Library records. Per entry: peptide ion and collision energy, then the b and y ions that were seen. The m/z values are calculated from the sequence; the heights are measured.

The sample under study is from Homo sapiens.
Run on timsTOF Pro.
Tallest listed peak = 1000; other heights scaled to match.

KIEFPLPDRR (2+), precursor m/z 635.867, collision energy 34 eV
	331.220|1000 (y2)
	371.229|919 (b3)
	446.247|222 (y3)
	518.297|717 (b4)
	543.300|424 (y4)
	656.384|323 (y5)
	728.434|465 (b6)
	753.437|586 (y6)
	900.505|475 (y7)
	940.514|485 (b8)
	1029.548|475 (y8)
	1096.615|202 (b9)

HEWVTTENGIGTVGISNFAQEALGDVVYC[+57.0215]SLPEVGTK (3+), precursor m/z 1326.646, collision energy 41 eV
	305.182|214 (y3)
	404.250|330 (y4)
	453.188|97 (b3)
	552.257|97 (b4)
	630.346|408 (y6)
	653.304|1000 (b5)
	743.430|97 (y7)
	990.492|223 (y9)
	997.437|204 (b8)
	1092.038|437 (y20 2+)
	1136.037|573 (b21 2+)
	1167.543|398 (b10)
	1192.576|622 (y22 2+)
	1228.098|350 (b23 2+)
	1252.624|126 (y11)
	1277.628|204 (y24 2+)
	1351.693|272 (y12)
	1363.656|311 (b26 2+)
	1406.197|408 (y27 2+)
	1413.191|97 (b27 2+)

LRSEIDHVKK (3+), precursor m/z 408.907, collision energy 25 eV
	256.171|259 (y4 2+)
	270.192|118 (b2)
	275.208|106 (y2)
	357.224|373 (b3)
	370.227|227 (y6 2+)
	374.276|337 (y3)
	426.222|212 (b7 2+)
	475.756|200 (b8 2+)
	478.264|298 (y8 2+)
	486.267|1000 (b4)
	511.335|357 (y4)
	539.804|208 (b9 2+)
	599.351|341 (b5)
	626.362|412 (y5)
	714.378|871 (b6)
	739.446|90 (y6)
	851.437|208 (b7)
	868.489|169 (y7)
	950.505|78 (b8)